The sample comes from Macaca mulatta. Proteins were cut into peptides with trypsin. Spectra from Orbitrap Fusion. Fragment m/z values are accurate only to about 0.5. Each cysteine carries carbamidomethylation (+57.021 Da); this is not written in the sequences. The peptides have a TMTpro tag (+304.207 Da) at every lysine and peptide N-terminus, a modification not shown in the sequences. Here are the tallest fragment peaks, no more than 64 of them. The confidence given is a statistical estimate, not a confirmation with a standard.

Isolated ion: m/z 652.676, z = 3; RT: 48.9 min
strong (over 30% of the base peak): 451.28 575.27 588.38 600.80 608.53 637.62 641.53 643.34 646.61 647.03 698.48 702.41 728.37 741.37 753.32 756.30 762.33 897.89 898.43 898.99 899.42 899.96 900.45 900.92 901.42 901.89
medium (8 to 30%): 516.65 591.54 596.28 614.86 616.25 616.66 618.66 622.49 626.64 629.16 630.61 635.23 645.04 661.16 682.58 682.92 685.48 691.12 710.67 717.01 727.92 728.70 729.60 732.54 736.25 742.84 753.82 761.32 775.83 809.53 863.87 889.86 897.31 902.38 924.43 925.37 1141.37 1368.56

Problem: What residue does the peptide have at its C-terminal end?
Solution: Lysine, written K.

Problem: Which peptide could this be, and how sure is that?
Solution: YQCPAGCLNHK
Posterior probability: 99%

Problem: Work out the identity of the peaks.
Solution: 451.28 y(1); 516.65 y(6)^2; 588.38 y(2); 596.28 b(2); 600.80 y(8)^2; 647.03 prec-18^3; 702.41 y(3); 728.37 a(3); 753.32 b(10)^2; 756.30 b(3); 924.43 b(5); 1141.37 b(7); 1368.56 b(9)